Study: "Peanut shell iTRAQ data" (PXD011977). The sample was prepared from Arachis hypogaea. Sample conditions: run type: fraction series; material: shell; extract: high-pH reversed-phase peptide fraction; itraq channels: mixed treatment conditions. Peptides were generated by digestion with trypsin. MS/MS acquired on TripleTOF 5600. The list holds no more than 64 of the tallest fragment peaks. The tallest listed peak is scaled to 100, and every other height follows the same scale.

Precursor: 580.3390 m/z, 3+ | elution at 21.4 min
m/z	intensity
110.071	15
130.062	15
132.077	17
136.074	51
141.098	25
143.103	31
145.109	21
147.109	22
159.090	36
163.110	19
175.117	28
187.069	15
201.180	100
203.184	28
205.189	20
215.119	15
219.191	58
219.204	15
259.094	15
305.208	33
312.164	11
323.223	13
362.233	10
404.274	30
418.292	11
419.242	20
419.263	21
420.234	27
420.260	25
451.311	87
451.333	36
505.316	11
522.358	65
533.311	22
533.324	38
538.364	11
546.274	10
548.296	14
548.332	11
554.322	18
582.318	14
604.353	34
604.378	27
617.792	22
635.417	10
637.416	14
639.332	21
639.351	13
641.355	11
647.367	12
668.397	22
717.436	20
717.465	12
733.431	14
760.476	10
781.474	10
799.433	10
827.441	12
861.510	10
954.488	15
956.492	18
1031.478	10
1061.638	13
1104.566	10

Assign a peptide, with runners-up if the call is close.
[+304.2054]-VEALSGENIAK[+304.2054]
Estimated confidence: high

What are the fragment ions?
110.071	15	n/a
130.062	15	n/a
132.077	17	n/a
136.074	51	n/a
141.098	25	n/a
143.103	31	n/a
145.109	21	n/a
147.109	22	n/a
159.090	36	n/a
163.110	19	n/a
175.117	28	n/a
187.069	15	n/a
201.180	100	n/a
203.184	28	n/a
205.189	20	n/a
215.119	15	n/a
219.191	58	n/a
219.204	15	n/a
259.094	15	n/a
305.208	33	tag ion
312.164	11	n/a
323.223	13	n/a
362.233	10	n/a
404.274	30	b1+
418.292	11	n/a
419.242	20	n/a
419.263	21	n/a
420.234	27	n/a
420.260	25	n/a
451.311	87	y1+
451.333	36	n/a
505.316	11	a2+
522.358	65	y2+
533.311	22	n/a
533.324	38	b2+
538.364	11	n/a
546.274	10	n/a
548.296	14	n/a
548.332	11	n/a
554.322	18	n/a
582.318	14	n/a
604.353	34	b3+
604.378	27	n/a
617.792	22	n/a
635.417	10	n/a
637.416	14	n/a
639.332	21	n/a
639.351	13	n/a
641.355	11	n/a
647.367	12	n/a
668.397	22	n/a
717.436	20	b4+
717.465	12	n/a
733.431	14	n/a
760.476	10	n/a
781.474	10	n/a
799.433	10	n/a
827.441	12	n/a
861.510	10	n/a
954.488	15	n/a
956.492	18	n/a
1031.478	10	n/a
1061.638	13	n/a
1104.566	10	b8+

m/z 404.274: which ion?
The peak at m/z 404.274 is assigned to b1+, which represents the first residue (V), charge 1+.